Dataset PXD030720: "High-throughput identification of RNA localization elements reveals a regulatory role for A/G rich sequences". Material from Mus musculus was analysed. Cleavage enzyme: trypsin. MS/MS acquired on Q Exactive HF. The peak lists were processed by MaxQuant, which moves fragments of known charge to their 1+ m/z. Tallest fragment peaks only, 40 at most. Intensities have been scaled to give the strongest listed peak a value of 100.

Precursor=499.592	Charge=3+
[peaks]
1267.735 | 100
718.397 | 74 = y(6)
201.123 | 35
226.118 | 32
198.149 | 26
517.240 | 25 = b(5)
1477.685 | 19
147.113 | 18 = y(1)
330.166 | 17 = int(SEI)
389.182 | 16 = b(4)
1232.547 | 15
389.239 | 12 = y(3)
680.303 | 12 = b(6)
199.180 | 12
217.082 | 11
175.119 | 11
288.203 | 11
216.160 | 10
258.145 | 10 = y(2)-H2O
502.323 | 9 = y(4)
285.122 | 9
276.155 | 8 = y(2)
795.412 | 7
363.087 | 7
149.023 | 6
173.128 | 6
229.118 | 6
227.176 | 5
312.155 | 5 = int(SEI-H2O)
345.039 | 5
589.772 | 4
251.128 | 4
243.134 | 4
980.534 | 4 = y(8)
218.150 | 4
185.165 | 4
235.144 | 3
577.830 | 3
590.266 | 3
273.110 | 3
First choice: AGYPQYVSEILEK, probability 0.98
Modifications: none; Molecular formula: C69H105N15O22; Explained intensity: 36%; Bond coverage: 8 of 12; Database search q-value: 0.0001; Protein: Leucine-rich PPR motif-containing protein, mitochondrial (Lrpprc, Q6PB66); Residues: 314-326; Measured neutral mass: 1495.754 Da